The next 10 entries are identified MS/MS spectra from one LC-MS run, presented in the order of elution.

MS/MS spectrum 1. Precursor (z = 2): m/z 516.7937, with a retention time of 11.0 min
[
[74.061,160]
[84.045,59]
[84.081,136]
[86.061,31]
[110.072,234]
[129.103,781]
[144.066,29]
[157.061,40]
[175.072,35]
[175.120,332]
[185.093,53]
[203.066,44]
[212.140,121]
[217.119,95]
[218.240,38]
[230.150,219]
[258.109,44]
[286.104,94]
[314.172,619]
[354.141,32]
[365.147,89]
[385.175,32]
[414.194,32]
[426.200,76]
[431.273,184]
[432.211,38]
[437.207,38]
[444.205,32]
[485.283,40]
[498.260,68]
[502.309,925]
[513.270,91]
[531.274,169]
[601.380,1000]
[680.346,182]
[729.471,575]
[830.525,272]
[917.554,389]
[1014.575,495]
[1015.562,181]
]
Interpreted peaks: y1 +R (175.120), y4 +GAK (431.273), y5 +A (502.309), y6 +V (601.380), y7 +K (729.471), y8 +T (830.525), y9 +S (917.554), b2 +DS (203.066), b4 +TK (432.211), b5 +V (531.274), y5-NH3 (485.283), b3-H2O (286.104), b4-H2O (414.194), b5-H2O (513.270), a2 (175.072), int(TK-H2O) (212.140), int(TK) (230.150), Imm-T (74.061), Imm-K-NH3 (84.081)
Shortlist:
1) DSTKVAGAKR, 0.99
Modifications: none
Bonds covered: 7 of 9
Source protein: FLYWCH family member 2 (FLYWCH2, Q96CP2)
Protein positions: 50-59

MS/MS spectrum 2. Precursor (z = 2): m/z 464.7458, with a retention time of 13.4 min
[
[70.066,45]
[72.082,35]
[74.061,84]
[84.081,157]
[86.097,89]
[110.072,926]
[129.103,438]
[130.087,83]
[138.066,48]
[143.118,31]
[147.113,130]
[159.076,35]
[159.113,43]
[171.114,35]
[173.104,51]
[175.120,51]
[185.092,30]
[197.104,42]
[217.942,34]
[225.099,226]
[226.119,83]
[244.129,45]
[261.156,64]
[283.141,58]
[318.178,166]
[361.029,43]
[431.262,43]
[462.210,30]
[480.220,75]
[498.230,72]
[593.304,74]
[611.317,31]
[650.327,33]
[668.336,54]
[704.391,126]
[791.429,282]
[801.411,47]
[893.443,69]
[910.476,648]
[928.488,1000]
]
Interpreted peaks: y1 +K (147.113), y2 +N (261.156), y3 +G (318.178), y4 +I (431.262), y7 +ATT (704.391), y8 +S (791.429), b2 +HS (225.099), b5 +ATT (498.230), b6 +I (611.317), b7 +G (668.336), y1-H2O (129.103), y1-NH3 (130.087), y2-NH3 (244.129), b5-H2O (480.220), b6-H2O (593.304), b7-H2O (650.327), a2 (197.104), p (928.488), int(IG-CO) (143.118), int(SA) (159.076), int(IG) (171.114), Imm-T (74.061), Imm-K-NH3 (84.081), Imm-L/I (86.097), Imm-H (110.072)
Shortlist:
1) HSATTIGNK, 0.99
Modifications: none
Bonds covered: 6 of 8
Source protein: Host cell factor 1 (HCFC1, P51610)
Protein positions: 258-266

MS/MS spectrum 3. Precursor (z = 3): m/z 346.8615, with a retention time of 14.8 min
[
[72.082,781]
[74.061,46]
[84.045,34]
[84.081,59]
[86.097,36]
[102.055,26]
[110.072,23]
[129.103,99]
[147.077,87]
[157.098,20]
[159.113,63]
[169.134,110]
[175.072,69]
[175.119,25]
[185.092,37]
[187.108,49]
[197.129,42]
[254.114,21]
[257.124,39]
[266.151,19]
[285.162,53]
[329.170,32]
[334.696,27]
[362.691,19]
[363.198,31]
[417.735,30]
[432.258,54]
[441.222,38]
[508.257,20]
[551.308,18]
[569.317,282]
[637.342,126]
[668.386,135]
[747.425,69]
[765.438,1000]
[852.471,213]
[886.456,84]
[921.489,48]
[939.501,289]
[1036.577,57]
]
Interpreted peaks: y1^2 +K (74.061), y3 +RE (432.258), y4 +H (569.317), y4^2 (285.162), y5 +V (668.386), y5^2 (334.696), y6 +P (765.438), y7 +S (852.471), y8 +S (939.501), b2 +VS (187.108), y1-H2O (129.103), y4-H2O (551.308), y6-H2O (747.425), y7-H2O^2 (417.735), y8-H2O (921.489), a2 (159.113), int(SS-CO) (147.077), int(SP-CO) (157.098), int(PV-CO) (169.134), int(SS) (175.072), int(SP) (185.092), int(PV) (197.129), Imm-V (72.082), Imm-E-H2O (84.045), Imm-K-NH3 (84.081), Imm-E (102.055), Imm-H (110.072)
Shortlist:
1) VSSPVHREK, 0.99
Modifications: none
Bonds covered: 7 of 8
Source protein: Zinc finger protein with KRAB and SCAN domains 2 (ZKSCAN2, Q63HK3)
Protein positions: 134-142

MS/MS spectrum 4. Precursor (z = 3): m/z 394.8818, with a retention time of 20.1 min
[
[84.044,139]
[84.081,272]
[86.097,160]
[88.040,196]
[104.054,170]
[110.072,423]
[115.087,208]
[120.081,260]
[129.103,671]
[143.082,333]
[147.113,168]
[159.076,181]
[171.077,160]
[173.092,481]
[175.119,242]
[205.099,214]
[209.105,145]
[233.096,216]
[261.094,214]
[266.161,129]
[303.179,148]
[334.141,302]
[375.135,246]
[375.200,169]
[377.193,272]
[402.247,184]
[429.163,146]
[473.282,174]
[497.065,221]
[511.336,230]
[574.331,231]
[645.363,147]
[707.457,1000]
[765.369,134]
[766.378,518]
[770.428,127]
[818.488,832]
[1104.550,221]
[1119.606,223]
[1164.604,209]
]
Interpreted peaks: y1 +K (147.113), y4 +HKV (511.336), y6 +PV (707.457), y1-H2O (129.103), y7-H2O (818.488), Imm-E-H2O (84.044), Imm-K-NH3 (84.081), Imm-M (104.054), Imm-H (110.072)
Shortlist:
1) NTMEPVHKVK, 0.90
Modifications: none
Bonds covered: 3 of 9
Source protein: HMG box transcription factor BBX (BBX, Q8WY36)
Protein positions: 792-801

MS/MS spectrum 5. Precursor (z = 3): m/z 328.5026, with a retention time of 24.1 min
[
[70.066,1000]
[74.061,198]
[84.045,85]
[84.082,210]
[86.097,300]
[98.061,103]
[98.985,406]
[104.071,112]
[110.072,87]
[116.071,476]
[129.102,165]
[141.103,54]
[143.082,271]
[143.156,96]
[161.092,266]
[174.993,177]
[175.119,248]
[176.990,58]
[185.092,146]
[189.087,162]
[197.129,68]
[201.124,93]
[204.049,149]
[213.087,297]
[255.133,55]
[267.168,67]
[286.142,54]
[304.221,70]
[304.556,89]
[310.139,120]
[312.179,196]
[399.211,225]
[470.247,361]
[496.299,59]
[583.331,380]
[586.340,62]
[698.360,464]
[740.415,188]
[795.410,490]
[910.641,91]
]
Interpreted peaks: y1 +R (175.119), y2 +H (312.179), y3 +S (399.211), y4 +A (470.247), y5 +L (583.331), y6 +D (698.360), y7 +P (795.410), b2 +ST (189.087), b3 +P (286.142), a2 (161.092), int(PD-CO) (185.092), int(PD) (213.087), Imm-P (70.066), Imm-T (74.061), Imm-L/I (86.097), Imm-H (110.072)
Shortlist:
1) STPDLASHR, 0.99
Modifications: none
Bonds covered: 7 of 8
Source protein: Tyrosine-protein phosphatase non-receptor type 14 (PTPN14, Q15678)
Protein positions: 578-586

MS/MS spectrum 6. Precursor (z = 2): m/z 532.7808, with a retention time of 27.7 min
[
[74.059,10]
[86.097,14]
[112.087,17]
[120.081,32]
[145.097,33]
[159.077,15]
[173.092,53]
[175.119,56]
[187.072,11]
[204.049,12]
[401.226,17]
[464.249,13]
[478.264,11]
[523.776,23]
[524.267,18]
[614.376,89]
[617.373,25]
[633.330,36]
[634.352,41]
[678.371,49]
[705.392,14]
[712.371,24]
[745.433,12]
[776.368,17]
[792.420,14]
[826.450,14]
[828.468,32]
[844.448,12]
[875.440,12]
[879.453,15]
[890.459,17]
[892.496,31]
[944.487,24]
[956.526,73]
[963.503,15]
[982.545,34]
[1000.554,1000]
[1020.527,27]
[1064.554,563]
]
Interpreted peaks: y1 +R (175.119), y5 (678.371), y8 +AVD (963.503), b2 +TA (173.092), y3-NH3 (401.226), y5-CH4SO (614.376), y6-NH3 (776.368), y7-CH4SO (828.468), y7-NH3 (875.440), a1 (74.059), a2 (145.097), p-H2O^2 (523.776), p-NH3^2 (524.267), p (1064.554), Imm-L/I (86.097), Imm-R-NH3 (112.087)
Shortlist:
1) TAVDM(+15.99)ISRR, 0.90
Modifications: oxidation on M5
Bonds covered: 4 of 8
Source protein: Glycerol-3-phosphate dehydrogenase, mitochondrial (GPD2, P43304)
Protein positions: 547-555

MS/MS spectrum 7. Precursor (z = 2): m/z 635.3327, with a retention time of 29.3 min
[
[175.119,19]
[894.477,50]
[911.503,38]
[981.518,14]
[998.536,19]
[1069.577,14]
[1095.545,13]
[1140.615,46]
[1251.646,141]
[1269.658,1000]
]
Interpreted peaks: y1 +R (175.119), y8 (911.503), y9 +S (998.536), y10 +A (1069.577), y11 +A (1140.615), b11 (1095.545), y8-NH3 (894.477), y9-NH3 (981.518), p (1269.658)
Shortlist:
1) EAASPSGPLRER, 0.90
Modifications: none
Bonds covered: 5 of 11
Source protein: Dual specificity protein phosphatase 4 (DUSP4, Q13115)
Protein positions: 342-353

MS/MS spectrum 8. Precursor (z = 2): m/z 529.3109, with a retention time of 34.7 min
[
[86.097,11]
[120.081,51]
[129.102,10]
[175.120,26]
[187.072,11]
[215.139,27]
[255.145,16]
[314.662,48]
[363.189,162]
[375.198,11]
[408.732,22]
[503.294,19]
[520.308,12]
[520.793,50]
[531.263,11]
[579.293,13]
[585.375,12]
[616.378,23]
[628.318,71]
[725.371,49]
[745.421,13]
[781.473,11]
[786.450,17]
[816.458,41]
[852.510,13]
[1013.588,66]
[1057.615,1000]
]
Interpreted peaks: y1 +R (175.120), y5 (585.375), b8 (786.450), y2-NH3 (255.145), y7-NH3 (781.473), y8-NH3 (852.510), p-H2O^2 (520.308), p-NH3^2 (520.793), p (1057.615), Imm-L/I (86.097)
Shortlist:
1) TSAGRITVPR, 0.90
Modifications: none
Bonds covered: 3 of 9
Source protein: Transcription initiation factor TFIID subunit 9 (TAF9, Q16594)
Protein positions: 138-147

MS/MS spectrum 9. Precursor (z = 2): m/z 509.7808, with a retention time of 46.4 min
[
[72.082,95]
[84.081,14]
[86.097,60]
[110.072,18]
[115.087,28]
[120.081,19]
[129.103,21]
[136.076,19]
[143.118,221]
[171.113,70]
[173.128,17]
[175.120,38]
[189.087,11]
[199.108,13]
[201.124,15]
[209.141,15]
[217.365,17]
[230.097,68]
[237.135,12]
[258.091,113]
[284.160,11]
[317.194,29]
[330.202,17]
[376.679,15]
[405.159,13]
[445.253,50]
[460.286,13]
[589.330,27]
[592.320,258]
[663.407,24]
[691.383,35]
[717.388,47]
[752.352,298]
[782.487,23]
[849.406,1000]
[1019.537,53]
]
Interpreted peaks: y1 +R (175.120), y4 +VVS (460.286), y5 +E (589.330), y6 +Q (717.388), b2 +TS (189.087), b3-H2O (284.160), Imm-V (72.082), Imm-L/I (86.097)
Shortlist:
1) TSIQEVVSR, 0.90
Modifications: none
Bonds covered: 5 of 8
Source protein: MAP7 domain-containing protein 3 (MAP7D3, Q8IWC1)
Protein positions: 821-829

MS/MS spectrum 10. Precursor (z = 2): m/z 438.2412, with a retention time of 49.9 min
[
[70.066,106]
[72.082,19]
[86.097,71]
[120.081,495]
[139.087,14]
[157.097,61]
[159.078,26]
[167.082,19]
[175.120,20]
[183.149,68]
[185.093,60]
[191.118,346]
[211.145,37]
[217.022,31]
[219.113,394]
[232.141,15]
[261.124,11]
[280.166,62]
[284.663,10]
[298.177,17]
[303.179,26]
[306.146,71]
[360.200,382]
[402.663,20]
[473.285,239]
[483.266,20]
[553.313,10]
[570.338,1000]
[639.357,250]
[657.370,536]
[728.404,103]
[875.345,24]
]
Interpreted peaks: y1 +R (175.120), y2 +G (232.141), y3 +A (303.179), y4 +G (360.200), y5 +L (473.285), y6 +P (570.338), y7 +S (657.370), y8 +A (728.404), b2 +FA (219.113), b3 +S (306.146), y6-NH3 (553.313), y7-H2O (639.357), a2 (191.118), int(SP-CO) (157.097), int(AS) (159.078), int(SP-H2O) (167.082), int(PL-CO) (183.149), int(SP) (185.093), int(PL) (211.145), int(SPL-H2O) (280.166), int(SPL) (298.177), Imm-P (70.066), Imm-L/I (86.097), Imm-F (120.081)
Shortlist:
1) FASPLGAGR, 0.99
Modifications: none
Bonds covered: 8 of 8
Source protein: CDK5 and ABL1 enzyme substrate 1 (CABLES1, Q8TDN4)
Protein positions: 166-174

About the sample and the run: Species: Homo sapiens. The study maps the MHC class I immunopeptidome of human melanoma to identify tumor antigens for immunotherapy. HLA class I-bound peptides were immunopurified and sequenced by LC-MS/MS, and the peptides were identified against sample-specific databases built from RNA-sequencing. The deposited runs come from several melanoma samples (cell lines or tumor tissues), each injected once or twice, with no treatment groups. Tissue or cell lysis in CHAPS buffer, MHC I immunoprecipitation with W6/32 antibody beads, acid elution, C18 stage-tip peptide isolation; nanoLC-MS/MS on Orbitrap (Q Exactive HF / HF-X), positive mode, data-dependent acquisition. Sample conditions: extract: MHC class I immunoprecipitated peptides. Note that the peptides were measured with no protease digestion.